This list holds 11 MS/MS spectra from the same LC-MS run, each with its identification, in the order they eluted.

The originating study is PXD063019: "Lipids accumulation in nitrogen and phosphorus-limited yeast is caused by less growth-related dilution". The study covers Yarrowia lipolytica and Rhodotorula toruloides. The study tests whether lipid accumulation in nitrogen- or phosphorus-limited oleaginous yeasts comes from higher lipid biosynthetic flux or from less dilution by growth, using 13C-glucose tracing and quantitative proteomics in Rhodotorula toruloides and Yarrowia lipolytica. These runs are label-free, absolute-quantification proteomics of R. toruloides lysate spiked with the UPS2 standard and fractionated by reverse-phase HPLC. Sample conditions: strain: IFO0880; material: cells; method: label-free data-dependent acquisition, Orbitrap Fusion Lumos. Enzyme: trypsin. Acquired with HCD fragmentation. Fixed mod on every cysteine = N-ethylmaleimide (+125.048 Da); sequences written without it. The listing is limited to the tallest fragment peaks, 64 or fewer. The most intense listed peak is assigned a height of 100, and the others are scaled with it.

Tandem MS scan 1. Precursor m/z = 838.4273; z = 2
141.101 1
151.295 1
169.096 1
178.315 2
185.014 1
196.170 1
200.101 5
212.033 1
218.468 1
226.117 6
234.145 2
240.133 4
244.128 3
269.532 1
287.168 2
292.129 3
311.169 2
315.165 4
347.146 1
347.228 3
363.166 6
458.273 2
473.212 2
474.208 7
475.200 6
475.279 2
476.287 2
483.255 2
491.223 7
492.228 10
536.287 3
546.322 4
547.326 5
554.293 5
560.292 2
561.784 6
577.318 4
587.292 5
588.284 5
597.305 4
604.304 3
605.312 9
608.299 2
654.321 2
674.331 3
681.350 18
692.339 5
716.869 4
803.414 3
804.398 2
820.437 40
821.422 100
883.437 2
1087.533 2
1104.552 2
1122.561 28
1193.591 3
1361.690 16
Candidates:
1) ATAAPAAPAATQGQAGGHK (probable, 90%)
Calculated mass: 1674.8438 Da | Mass error: -2.2 ppm | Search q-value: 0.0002 | Neutral mass: 1674.840 Da
Assigned peaks:
141.101 1 unknown
151.295 1 unknown
169.096 1 unknown
178.315 2 unknown
185.014 1 unknown
196.170 1 unknown
200.101 5 unknown
212.033 1 unknown
218.468 1 unknown
226.117 6 b3-18
234.145 2 unknown
240.133 4 int. AAP
244.128 3 b3
269.532 1 unknown
287.168 2 a4
292.129 3 unknown
311.169 2 int. AAPA
315.165 4 b4
347.146 1 unknown
347.228 3 unknown
363.166 6 unknown
458.273 2 unknown
473.212 2 unknown
474.208 7 unknown
475.200 6 unknown
475.279 2 unknown
476.287 2 unknown
483.255 2 b6
491.223 7 unknown
492.228 10 unknown
536.287 3 b7-18
546.322 4 unknown
547.326 5 unknown
554.293 5 b7
560.292 2 unknown
561.784 6 y12^2+
577.318 4 unknown
587.292 5 unknown
588.284 5 unknown
597.305 4 y6
604.304 3 unknown
605.312 9 unknown
608.299 2 unknown
654.321 2 y7
674.331 3 unknown
681.350 18 y15^2+
692.339 5 unknown
716.869 4 y16^2+
803.414 3 unknown
804.398 2 unknown
820.437 40 unknown
821.422 100 unknown
883.437 2 y9
1087.533 2 unknown
1104.552 2 y12-18
1122.561 28 y12
1193.591 3 y13
1361.690 16 y15

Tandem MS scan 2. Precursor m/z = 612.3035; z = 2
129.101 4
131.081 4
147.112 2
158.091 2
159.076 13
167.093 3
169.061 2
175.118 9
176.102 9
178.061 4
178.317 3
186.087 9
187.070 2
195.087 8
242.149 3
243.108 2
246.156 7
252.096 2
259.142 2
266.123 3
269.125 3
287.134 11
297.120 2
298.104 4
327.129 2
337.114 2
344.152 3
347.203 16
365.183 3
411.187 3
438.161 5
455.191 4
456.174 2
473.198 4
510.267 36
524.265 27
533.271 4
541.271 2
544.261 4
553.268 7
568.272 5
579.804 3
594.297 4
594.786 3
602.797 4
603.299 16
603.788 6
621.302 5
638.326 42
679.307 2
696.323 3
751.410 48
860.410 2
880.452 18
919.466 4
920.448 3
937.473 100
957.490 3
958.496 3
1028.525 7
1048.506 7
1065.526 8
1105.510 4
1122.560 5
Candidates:
1) TGQGELQYTAR (secure, 99%)
Calculated mass: 1222.5942 Da | Mass error: -1.4 ppm | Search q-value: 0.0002 | Neutral mass: 1222.592 Da
Assigned peaks:
129.101 4 unknown
131.081 4 a2
147.112 2 unknown
158.091 2 y1-17
159.076 13 b2
167.093 3 unknown
169.061 2 int. GE-18
175.118 9 y1
176.102 9 unknown
178.061 4 unknown
178.317 3 unknown
186.087 9 int. GQ
187.070 2 int. GE
195.087 8 unknown
242.149 3 int. LQ
243.108 2 int. GQG
246.156 7 y2
252.096 2 unknown
259.142 2 a3
266.123 3 unknown
269.125 3 b3-18
287.134 11 b3
297.120 2 unknown
298.104 4 unknown
327.129 2 b4-17
337.114 2 unknown
344.152 3 b4
347.203 16 y3
365.183 3 unknown
411.187 3 unknown
438.161 5 unknown
455.191 4 b5-18
456.174 2 b5-17
473.198 4 b5
510.267 36 y4
524.265 27 y9-18^2+
533.271 4 y9^2+
541.271 2 unknown
544.261 4 unknown
553.268 7 y10-17^2+
568.272 5 b6-18
579.804 3 unknown
594.297 4 unknown
594.786 3 unknown
602.797 4 unknown
603.299 16 parent-18^2+
603.788 6 parent-17^2+
621.302 5 y5-17
638.326 42 y5
679.307 2 unknown
696.323 3 b7-18
751.410 48 y6
860.410 2 unknown
880.452 18 y7
919.466 4 y8-18
920.448 3 y8-17
937.473 100 y8
957.490 3 unknown
958.496 3 unknown
1028.525 7 unknown
1048.506 7 y9-17
1065.526 8 y9
1105.510 4 unknown
1122.560 5 y10

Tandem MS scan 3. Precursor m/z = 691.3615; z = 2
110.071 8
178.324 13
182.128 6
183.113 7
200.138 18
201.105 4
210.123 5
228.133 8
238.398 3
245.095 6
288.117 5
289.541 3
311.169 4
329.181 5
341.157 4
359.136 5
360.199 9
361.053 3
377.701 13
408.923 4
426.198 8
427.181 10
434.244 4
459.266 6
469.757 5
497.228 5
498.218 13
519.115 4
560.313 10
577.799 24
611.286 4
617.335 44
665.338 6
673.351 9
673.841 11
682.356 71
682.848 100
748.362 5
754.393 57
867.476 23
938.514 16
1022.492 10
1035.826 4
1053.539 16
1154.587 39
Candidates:
1) QVTDALHGTVAGGR (secure, 99%)
Calculated mass: 1380.7110 Da | Mass error: -1.8 ppm | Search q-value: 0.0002 | Neutral mass: 1380.708 Da
Assigned peaks:
110.071 8 imm. H
178.324 13 unknown
182.128 6 unknown
183.113 7 unknown
200.138 18 a2
201.105 4 unknown
210.123 5 b2-18
228.133 8 b2
238.398 3 unknown
245.095 6 unknown
288.117 5 int. TDA
289.541 3 unknown
311.169 4 b3-18
329.181 5 b3
341.157 4 unknown
359.136 5 unknown
360.199 9 y4
361.053 3 unknown
377.701 13 y8^2+
408.923 4 unknown
426.198 8 b4-18
427.181 10 b4-17
434.244 4 y9^2+
459.266 6 y5
469.757 5 y10^2+
497.228 5 unknown
498.218 13 b5-17
519.115 4 unknown
560.313 10 y6
577.799 24 y12^2+
611.286 4 unknown
617.335 44 y7
665.338 6 unknown
673.351 9 unknown
673.841 11 unknown
682.356 71 parent-18^2+
682.848 100 parent-17^2+
748.362 5 b7-17
754.393 57 y8
867.476 23 y9
938.514 16 y10
1022.492 10 unknown
1035.826 4 unknown
1053.539 16 y11
1154.587 39 y12

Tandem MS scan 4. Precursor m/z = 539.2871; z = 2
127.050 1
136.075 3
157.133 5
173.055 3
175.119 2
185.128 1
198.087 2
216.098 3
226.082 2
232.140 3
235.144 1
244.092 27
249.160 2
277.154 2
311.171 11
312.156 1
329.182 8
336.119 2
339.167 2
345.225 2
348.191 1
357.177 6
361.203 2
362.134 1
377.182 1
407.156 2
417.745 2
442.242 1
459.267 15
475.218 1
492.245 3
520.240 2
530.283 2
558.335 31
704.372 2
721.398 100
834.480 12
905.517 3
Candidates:
1) GDAIYVNIGR (secure, 99%)
Calculated mass: 1076.5615 Da | Mass error: -1.7 ppm | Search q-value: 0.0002 | Neutral mass: 1076.560 Da
Assigned peaks:
127.050 1 unknown
136.075 3 imm. Y
157.133 5 int. AI-28
173.055 3 b2
175.119 2 y1
185.128 1 int. AI
198.087 2 unknown
216.098 3 a3
226.082 2 b3-18
232.140 3 y2
235.144 1 unknown
244.092 27 b3
249.160 2 int. IY-28
277.154 2 int. IY
311.171 11 unknown
312.156 1 unknown
329.182 8 a4
336.119 2 unknown
339.167 2 b4-18
345.225 2 y3
348.191 1 int. AIY
357.177 6 b4
361.203 2 y6^2+
362.134 1 unknown
377.182 1 int. YVN
407.156 2 unknown
417.745 2 y7^2+
442.242 1 y4-17
459.267 15 y4
475.218 1 unknown
492.245 3 a5
520.240 2 b5
530.283 2 parent-18^2+
558.335 31 y5
704.372 2 y6-17
721.398 100 y6
834.480 12 y7
905.517 3 y8

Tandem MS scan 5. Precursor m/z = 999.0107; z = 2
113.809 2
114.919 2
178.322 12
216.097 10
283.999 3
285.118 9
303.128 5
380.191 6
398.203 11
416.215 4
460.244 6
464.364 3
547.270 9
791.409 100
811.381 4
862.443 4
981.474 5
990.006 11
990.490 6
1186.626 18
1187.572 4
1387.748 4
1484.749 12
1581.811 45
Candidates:
1) QSSLPPSNPNLTTISPTDK (probable, 90%)
Calculated mass: 1996.0113 Da | Mass error: -2.2 ppm | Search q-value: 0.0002 | From protein: BY PROTMAP: gi|472583799|gb|EMS21423.1| epidermal growth factor receptor substrate 15 [Rhodosporidium toruloides NP11] gi|647402217|emb|CDR48498.1| RHTO0S18e01376g1_1 [Rhodosporidium toruloides] (FGENESH: predicted gene_4.77, A0A0K3CD12) | Protein positions: 150-168 | Neutral mass: 1996.007 Da
Assigned peaks:
113.809 2 unknown
114.919 2 unknown
178.322 12 unknown
216.097 10 b2
283.999 3 unknown
285.118 9 b3-18
303.128 5 b3
380.191 6 unknown
398.203 11 b4-18
416.215 4 b4
460.244 6 y4
464.364 3 unknown
547.270 9 y5
791.409 100 y15^2+
811.381 4 b8
862.443 4 y8
981.474 5 unknown
990.006 11 parent-18^2+
990.490 6 parent-17^2+
1186.626 18 y11
1187.572 4 unknown
1387.748 4 unknown
1484.749 12 y14
1581.811 45 y15

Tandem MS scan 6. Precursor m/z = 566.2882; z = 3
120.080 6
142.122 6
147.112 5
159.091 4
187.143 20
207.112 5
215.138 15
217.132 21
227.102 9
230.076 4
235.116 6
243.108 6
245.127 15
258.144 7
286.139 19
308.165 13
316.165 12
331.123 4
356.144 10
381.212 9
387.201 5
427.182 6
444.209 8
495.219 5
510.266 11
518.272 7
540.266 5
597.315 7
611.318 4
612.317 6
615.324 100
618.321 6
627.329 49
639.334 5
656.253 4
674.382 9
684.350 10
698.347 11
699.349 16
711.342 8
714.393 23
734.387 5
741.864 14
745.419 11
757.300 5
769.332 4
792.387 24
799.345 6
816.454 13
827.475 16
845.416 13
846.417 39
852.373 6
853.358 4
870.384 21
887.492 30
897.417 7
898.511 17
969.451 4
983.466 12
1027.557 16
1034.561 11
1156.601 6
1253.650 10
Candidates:
1) ITDNPEEALVPHSFK (secure, 99%)
Calculated mass: 1695.8468 Da | Mass error: -2.4 ppm | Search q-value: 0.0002 | Neutral mass: 1695.843 Da
Assigned peaks:
120.080 6 imm. F
142.122 6 unknown
147.112 5 y1
159.091 4 unknown
187.143 20 a2
207.112 5 unknown
215.138 15 b2
217.132 21 unknown
227.102 9 int. PE
230.076 4 int. DN
235.116 6 unknown
243.108 6 unknown
245.127 15 unknown
258.144 7 unknown
286.139 19 unknown
308.165 13 y5^2+
316.165 12 unknown
331.123 4 int. TDN
356.144 10 int. PEE
381.212 9 y3
387.201 5 unknown
427.182 6 b4-17
444.209 8 b4
495.219 5 unknown
510.266 11 unknown
518.272 7 y4
540.266 5 int. PEEAL
597.315 7 y5-18
611.318 4 unknown
612.317 6 unknown
615.324 100 y5
618.321 6 y11-18^2+
627.329 49 y11^2+
639.334 5 int. PEEALV
656.253 4 unknown
674.382 9 unknown
684.350 10 y12^2+
698.347 11 unknown
699.349 16 unknown
711.342 8 unknown
714.393 23 y6
734.387 5 unknown
741.864 14 y13^2+
745.419 11 unknown
757.300 5 unknown
769.332 4 unknown
792.387 24 y14^2+
799.345 6 b7
816.454 13 unknown
827.475 16 y7
845.416 13 unknown
846.417 39 unknown
852.373 6 b8-18
853.358 4 b8-17
870.384 21 b8
887.492 30 unknown
897.417 7 unknown
898.511 17 y8
969.451 4 unknown
983.466 12 b9
1027.557 16 y9
1034.561 11 unknown
1156.601 6 y10
1253.650 10 y11

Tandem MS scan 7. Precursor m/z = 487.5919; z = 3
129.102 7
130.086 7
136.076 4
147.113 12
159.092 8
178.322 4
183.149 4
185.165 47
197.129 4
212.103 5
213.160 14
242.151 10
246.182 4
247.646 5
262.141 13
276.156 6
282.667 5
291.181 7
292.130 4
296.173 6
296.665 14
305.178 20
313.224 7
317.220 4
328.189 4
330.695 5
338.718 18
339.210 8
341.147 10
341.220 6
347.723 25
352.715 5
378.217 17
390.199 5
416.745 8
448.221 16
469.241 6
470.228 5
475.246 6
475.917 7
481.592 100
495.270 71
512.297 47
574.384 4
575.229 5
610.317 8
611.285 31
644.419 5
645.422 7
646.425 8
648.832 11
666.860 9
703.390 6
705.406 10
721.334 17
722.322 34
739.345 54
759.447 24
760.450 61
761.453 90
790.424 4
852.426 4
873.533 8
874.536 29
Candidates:
1) QLRNPLQYWDK (secure, 99%)
Calculated mass: 1459.7572 Da | Mass error: -2.3 ppm | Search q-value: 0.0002 | From protein: BY PROTMAP: gi|472588555|gb|EMS26027.1| NADH dehydrogenase (Ubiquinone) 1 beta subcomplex 8 [Rhodosporidium toruloides NP11] gi|647396344|emb|CDR38440.1| RHTO0S03e09538g1_1 [Rhodosporidium toruloides] (FGENESH: predicted gene_1.478, A0A0K3C7I1) | Protein positions: 62-72 | Neutral mass: 1459.754 Da
Assigned peaks:
129.102 7 y1-18
130.086 7 y1-17
136.076 4 imm. Y
147.113 12 y1
159.092 8 imm. W
178.322 4 unknown
183.149 4 unknown
185.165 47 unknown
197.129 4 unknown
212.103 5 int. NP
213.160 14 unknown
242.151 10 b2
246.182 4 unknown
247.646 5 b4-18^2+
262.141 13 y2
276.156 6 unknown
282.667 5 unknown
291.181 7 unknown
292.130 4 int. QY
296.173 6 b5-18^2+
296.665 14 b5-17^2+
305.178 20 b5^2+
313.224 7 unknown
317.220 4 unknown
328.189 4 unknown
330.695 5 unknown
338.718 18 unknown
339.210 8 unknown
341.147 10 unknown
341.220 6 unknown
347.723 25 unknown
352.715 5 b6-18^2+
378.217 17 unknown
390.199 5 unknown
416.745 8 b7-18^2+
448.221 16 y3
469.241 6 unknown
470.228 5 unknown
475.246 6 y7^2+
475.917 7 unknown
481.592 100 parent-18^3+
495.270 71 b4-17
512.297 47 b4
574.384 4 unknown
575.229 5 unknown
610.317 8 y9^2+
611.285 31 y4
644.419 5 unknown
645.422 7 unknown
646.425 8 unknown
648.832 11 b10-18^2+
666.860 9 y10^2+
703.390 6 unknown
705.406 10 b6-17
721.334 17 y5-18
722.322 34 y5-17
739.345 54 y5
759.447 24 unknown
760.450 61 unknown
761.453 90 unknown
790.424 4 unknown
852.426 4 y6
873.533 8 unknown
874.536 29 unknown

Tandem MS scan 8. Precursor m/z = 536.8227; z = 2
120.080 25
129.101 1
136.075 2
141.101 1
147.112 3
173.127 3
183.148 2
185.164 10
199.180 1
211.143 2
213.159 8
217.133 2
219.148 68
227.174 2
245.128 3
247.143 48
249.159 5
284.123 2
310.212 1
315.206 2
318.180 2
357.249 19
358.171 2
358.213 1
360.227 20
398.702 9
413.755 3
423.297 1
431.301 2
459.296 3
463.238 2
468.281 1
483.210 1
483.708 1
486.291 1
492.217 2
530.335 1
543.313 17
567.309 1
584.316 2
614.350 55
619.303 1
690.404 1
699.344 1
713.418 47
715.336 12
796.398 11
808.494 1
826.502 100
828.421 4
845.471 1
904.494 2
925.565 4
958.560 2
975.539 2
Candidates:
1) FVLVAGEPLK (secure, 99%)
Calculated mass: 1071.6328 Da | Mass error: -1.8 ppm | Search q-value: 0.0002 | Neutral mass: 1071.631 Da
Assigned peaks:
120.080 25 imm. F
129.101 1 y1-18
136.075 2 unknown
141.101 1 unknown
147.112 3 y1
173.127 3 unknown
183.148 2 int. PL-28
185.164 10 int. VL-28
199.180 1 unknown
211.143 2 int. PL
213.159 8 int. VL
217.133 2 unknown
219.148 68 a2
227.174 2 unknown
245.128 3 unknown
247.143 48 b2
249.159 5 unknown
284.123 2 int. GEP
310.212 1 unknown
315.206 2 unknown
318.180 2 unknown
357.249 19 y3
358.171 2 unknown
358.213 1 unknown
360.227 20 b3
398.702 9 unknown
413.755 3 y8^2+
423.297 1 unknown
431.301 2 a4
459.296 3 b4
463.238 2 unknown
468.281 1 y4-18
483.210 1 unknown
483.708 1 unknown
486.291 1 y4
492.217 2 unknown
530.335 1 b5
543.313 17 y5
567.309 1 unknown
584.316 2 unknown
614.350 55 y6
619.303 1 unknown
690.404 1 unknown
699.344 1 unknown
713.418 47 y7
715.336 12 unknown
796.398 11 unknown
808.494 1 y8-18
826.502 100 y8
828.421 4 unknown
845.471 1 unknown
904.494 2 unknown
925.565 4 y9
958.560 2 unknown
975.539 2 unknown

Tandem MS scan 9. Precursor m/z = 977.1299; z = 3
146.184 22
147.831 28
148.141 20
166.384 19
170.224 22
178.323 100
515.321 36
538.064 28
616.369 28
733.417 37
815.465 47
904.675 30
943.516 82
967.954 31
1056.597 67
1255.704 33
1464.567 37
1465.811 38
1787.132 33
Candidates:
1) RDEDQMDTEGEASPLAQLQAQTPTVAK (probable, 90%)
Calculated mass: 2928.3771 Da | Mass error: -3.1 ppm | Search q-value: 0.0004 | From protein: Armadillo-type fold (FGENESH: predicted gene_6.8, A0A0K3CFC4) | Protein positions: 444-470 | Neutral mass: 2928.368 Da
Assigned peaks:
146.184 22 unknown
147.831 28 unknown
148.141 20 unknown
166.384 19 unknown
170.224 22 unknown
178.323 100 unknown
515.321 36 y5
538.064 28 unknown
616.369 28 y6
733.417 37 y14^2+
815.465 47 y8
904.675 30 unknown
943.516 82 y9
967.954 31 unknown
1056.597 67 y10
1255.704 33 y12
1464.567 37 b13
1465.811 38 y14
1787.132 33 unknown

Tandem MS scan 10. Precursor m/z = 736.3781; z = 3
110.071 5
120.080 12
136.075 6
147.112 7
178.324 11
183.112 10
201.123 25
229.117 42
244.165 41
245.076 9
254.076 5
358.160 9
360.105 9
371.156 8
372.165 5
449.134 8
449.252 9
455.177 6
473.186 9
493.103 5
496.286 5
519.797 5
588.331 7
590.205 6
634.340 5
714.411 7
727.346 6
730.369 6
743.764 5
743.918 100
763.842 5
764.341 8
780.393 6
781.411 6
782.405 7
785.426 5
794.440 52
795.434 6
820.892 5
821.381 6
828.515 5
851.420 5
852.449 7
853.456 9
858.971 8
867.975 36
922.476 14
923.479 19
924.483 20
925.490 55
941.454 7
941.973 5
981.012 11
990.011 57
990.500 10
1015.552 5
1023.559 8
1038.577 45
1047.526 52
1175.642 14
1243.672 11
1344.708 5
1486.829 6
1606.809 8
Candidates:
1) LDEDFTPTLHPVQLEEVPK (secure, 99%)
Calculated mass: 2206.1158 Da | Mass error: -1.5 ppm | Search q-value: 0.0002 | Neutral mass: 2206.112 Da
Assigned peaks:
110.071 5 imm. H
120.080 12 imm. F
136.075 6 unknown
147.112 7 y1
178.324 11 unknown
183.112 10 unknown
201.123 25 a2
229.117 42 b2
244.165 41 y2
245.076 9 int. DE
254.076 5 unknown
358.160 9 b3
360.105 9 int. DED
371.156 8 unknown
372.165 5 unknown
449.134 8 unknown
449.252 9 int. PTLH
455.177 6 b4-18
473.186 9 b4
493.103 5 unknown
496.286 5 unknown
519.797 5 y9^2+
588.331 7 y10^2+
590.205 6 unknown
634.340 5 unknown
714.411 7 y6
727.346 6 unknown
730.369 6 parent-18^3+
743.764 5 unknown
743.918 100 y13^2+
763.842 5 unknown
764.341 8 unknown
780.393 6 unknown
781.411 6 unknown
782.405 7 unknown
785.426 5 y14-18^2+
794.440 52 y14^2+
795.434 6 unknown
820.892 5 unknown
821.381 6 unknown
828.515 5 unknown
851.420 5 unknown
852.449 7 unknown
853.456 9 unknown
858.971 8 y15-18^2+
867.975 36 y15^2+
922.476 14 unknown
923.479 19 unknown
924.483 20 unknown
925.490 55 y16^2+
941.454 7 unknown
941.973 5 unknown
981.012 11 y17-18^2+
990.011 57 y17^2+
990.500 10 unknown
1015.552 5 unknown
1023.559 8 unknown
1038.577 45 y9
1047.526 52 y18^2+
1175.642 14 y10
1243.672 11 unknown
1344.708 5 unknown
1486.829 6 y13
1606.809 8 b14

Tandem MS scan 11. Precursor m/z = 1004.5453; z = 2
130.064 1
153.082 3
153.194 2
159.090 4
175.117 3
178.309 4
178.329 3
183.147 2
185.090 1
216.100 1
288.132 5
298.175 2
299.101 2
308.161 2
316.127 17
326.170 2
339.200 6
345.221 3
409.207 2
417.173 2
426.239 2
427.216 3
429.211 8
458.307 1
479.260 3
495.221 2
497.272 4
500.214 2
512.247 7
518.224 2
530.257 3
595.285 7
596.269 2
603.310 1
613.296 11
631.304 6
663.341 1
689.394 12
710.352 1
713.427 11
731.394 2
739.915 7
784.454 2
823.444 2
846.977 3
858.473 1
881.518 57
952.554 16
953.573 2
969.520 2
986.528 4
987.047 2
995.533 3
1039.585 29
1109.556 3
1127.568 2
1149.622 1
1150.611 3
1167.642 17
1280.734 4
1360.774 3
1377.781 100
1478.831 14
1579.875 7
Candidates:
1) WELTTPIQSAPAPSALAVR (secure, 99%)
Calculated mass: 2007.0789 Da | Mass error: -1.4 ppm | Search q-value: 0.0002 | From protein: Ubiquitin carboxyl-terminal hydrolase (FGENESH: predicted gene_3.164, A0A0K3CB47) | Protein positions: 172-190 | Neutral mass: 2007.076 Da
Assigned peaks:
130.064 1 unknown
153.082 3 unknown
153.194 2 unknown
159.090 4 imm. W
175.117 3 y1
178.309 4 unknown
178.329 3 unknown
183.147 2 unknown
185.090 1 int. PS
216.100 1 unknown
288.132 5 a2
298.175 2 unknown
299.101 2 unknown
308.161 2 unknown
316.127 17 b2
326.170 2 unknown
339.200 6 int. PIQ
345.221 3 y3
409.207 2 unknown
417.173 2 unknown
426.239 2 unknown
427.216 3 unknown
429.211 8 b3
458.307 1 y4
479.260 3 unknown
495.221 2 unknown
497.272 4 int. PIQSA
500.214 2 unknown
512.247 7 b4-18
518.224 2 unknown
530.257 3 b4
595.285 7 unknown
596.269 2 unknown
603.310 1 a5
613.296 11 b5-18
631.304 6 b5
663.341 1 unknown
689.394 12 y14^2+
710.352 1 b6-18
713.427 11 y7
731.394 2 y15-17^2+
739.915 7 y15^2+
784.454 2 y8
823.444 2 unknown
846.977 3 y17^2+
858.473 1 unknown
881.518 57 y9
952.554 16 y10
953.573 2 unknown
969.520 2 unknown
986.528 4 unknown
987.047 2 unknown
995.533 3 parent-18^2+
1039.585 29 y11
1109.556 3 b10-18
1127.568 2 b10
1149.622 1 y12-18
1150.611 3 y12-17
1167.642 17 y12
1280.734 4 y13
1360.774 3 unknown
1377.781 100 y14
1478.831 14 y15
1579.875 7 y16